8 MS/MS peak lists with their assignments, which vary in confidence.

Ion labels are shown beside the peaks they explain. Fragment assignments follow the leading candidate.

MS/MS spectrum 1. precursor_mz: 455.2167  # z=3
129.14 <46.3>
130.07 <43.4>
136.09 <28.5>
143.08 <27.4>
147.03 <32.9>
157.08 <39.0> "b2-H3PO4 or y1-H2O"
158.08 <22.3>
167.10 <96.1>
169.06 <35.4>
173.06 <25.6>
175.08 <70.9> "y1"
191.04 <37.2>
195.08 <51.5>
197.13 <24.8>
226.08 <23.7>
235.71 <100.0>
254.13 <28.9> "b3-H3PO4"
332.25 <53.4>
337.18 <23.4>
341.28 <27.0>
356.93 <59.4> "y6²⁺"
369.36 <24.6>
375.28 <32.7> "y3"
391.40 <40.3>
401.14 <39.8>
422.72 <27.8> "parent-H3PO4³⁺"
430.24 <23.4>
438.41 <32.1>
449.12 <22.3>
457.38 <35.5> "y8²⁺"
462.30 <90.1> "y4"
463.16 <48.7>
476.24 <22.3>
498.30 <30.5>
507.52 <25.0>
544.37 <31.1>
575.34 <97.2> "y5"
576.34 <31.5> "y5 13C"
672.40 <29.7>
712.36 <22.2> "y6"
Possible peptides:
1. SS(ph)PVNSHLSLSR - 0.80
2. S(ph)SPVNSHLSLSR - 0.20
These differ only in where the modification sits.

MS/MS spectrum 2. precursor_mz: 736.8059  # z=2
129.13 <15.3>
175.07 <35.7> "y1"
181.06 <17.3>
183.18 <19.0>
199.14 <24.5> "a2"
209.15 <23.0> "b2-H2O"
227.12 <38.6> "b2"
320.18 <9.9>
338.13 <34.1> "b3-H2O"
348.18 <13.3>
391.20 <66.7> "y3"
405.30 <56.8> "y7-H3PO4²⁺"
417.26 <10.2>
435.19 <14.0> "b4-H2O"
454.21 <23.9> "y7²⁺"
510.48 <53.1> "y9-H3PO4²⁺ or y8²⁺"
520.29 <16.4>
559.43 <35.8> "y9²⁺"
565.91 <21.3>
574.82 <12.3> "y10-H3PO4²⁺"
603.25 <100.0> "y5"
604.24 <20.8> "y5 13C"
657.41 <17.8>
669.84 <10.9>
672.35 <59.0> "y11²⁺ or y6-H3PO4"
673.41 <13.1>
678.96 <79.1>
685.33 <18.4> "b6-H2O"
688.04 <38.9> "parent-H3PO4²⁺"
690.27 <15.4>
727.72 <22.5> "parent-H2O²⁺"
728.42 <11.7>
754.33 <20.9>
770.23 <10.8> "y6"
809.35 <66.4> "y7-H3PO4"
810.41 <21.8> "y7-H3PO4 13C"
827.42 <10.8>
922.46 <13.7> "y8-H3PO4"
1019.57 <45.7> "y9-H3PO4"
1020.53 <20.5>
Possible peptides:
1. EPEPLHS(ph)PDSER - 0.99

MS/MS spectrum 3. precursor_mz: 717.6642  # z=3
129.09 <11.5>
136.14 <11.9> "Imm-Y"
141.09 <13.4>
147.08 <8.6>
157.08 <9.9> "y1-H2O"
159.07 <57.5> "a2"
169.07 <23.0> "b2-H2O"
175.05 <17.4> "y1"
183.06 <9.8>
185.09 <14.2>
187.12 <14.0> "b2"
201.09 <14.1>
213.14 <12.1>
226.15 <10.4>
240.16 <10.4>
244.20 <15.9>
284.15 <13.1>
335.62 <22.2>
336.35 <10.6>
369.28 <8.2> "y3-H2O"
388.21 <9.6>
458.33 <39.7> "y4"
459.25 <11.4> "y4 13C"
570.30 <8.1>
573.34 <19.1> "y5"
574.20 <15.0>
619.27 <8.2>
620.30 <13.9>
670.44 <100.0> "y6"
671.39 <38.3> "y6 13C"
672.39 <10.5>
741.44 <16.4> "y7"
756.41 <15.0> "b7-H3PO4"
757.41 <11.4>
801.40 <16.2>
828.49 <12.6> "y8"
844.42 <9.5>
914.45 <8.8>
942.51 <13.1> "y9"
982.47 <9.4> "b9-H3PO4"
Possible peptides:
1. SVSYHLS(ph)PEENSAPDALVR - 0.95

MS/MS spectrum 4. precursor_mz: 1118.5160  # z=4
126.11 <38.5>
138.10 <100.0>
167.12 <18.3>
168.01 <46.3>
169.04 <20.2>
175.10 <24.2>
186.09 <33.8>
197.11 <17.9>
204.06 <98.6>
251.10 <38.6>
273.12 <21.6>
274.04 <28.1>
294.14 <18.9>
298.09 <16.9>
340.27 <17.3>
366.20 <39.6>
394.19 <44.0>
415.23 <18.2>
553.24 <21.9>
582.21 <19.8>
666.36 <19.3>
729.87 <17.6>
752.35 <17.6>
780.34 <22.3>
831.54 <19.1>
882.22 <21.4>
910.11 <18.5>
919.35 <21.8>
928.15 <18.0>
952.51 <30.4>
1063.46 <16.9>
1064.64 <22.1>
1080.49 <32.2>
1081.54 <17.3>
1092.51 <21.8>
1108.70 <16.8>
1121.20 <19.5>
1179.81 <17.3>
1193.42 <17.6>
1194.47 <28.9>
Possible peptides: unknown

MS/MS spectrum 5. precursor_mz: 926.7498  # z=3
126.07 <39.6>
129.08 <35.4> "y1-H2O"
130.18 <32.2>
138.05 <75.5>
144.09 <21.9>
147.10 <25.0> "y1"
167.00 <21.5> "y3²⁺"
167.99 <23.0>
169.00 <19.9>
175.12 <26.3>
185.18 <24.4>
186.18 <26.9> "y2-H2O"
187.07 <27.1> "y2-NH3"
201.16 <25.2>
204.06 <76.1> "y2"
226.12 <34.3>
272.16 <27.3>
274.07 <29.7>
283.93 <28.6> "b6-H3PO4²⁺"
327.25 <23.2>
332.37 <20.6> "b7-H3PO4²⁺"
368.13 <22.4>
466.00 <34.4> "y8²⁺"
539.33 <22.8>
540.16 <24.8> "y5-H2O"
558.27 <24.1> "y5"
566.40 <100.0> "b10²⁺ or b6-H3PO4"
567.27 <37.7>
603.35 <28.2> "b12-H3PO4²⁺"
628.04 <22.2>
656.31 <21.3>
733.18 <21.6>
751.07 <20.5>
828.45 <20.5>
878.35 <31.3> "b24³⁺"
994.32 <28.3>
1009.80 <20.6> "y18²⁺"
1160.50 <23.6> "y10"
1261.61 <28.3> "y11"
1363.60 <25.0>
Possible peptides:
1. APTRGT(ph)PPWSDGLTTDDSERPQEGK - 0.35
2. APTRGTPPWSDGLT(ph)TDDSERPQEGK - 0.25
3. APTRGTPPWS(ph)DGLTTDDSERPQEGK - 0.20
4. APTRGTPPWSDGLTT(ph)DDSERPQEGK - 0.10
These differ only in where the modification sits.

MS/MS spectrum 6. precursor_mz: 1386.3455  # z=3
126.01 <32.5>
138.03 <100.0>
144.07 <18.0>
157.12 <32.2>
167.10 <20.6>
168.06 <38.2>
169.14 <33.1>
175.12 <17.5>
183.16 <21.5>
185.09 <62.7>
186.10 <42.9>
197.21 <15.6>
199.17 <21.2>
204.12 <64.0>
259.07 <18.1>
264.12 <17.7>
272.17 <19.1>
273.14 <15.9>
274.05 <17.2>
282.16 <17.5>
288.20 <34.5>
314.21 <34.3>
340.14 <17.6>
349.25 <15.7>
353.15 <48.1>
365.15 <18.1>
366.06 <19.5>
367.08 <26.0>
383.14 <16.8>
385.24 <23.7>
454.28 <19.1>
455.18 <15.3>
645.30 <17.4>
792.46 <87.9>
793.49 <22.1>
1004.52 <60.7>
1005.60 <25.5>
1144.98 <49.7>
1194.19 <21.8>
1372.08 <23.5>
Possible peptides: unknown

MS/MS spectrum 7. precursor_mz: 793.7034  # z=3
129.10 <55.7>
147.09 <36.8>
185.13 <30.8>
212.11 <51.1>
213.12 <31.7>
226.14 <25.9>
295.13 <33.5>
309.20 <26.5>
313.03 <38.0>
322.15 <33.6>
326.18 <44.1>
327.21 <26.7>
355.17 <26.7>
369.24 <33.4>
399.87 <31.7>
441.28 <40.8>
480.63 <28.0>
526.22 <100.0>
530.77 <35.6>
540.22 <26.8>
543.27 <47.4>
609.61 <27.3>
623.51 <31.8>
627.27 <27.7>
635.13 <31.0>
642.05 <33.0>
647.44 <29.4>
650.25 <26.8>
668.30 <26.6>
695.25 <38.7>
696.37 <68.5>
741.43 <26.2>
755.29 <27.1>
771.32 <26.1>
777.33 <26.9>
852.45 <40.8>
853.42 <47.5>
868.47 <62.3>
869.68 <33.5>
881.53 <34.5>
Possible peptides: not identified

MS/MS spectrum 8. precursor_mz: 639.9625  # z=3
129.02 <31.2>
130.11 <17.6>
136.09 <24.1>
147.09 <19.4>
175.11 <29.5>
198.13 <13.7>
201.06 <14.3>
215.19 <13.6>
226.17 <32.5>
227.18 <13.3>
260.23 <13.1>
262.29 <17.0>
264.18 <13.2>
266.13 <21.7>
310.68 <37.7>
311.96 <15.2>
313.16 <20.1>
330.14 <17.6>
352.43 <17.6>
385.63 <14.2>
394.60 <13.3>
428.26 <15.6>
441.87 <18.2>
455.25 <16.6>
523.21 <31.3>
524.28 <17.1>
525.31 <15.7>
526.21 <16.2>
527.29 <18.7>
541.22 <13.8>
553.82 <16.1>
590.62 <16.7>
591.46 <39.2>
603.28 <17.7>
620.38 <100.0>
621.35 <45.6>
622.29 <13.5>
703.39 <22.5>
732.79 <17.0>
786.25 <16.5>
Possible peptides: unidentified

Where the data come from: This sample is of Mus musculus origin. Instrument for these spectra: Orbitrap Fusion Lumos. Fragment masses are of low resolution, good to about 0.5 m/z.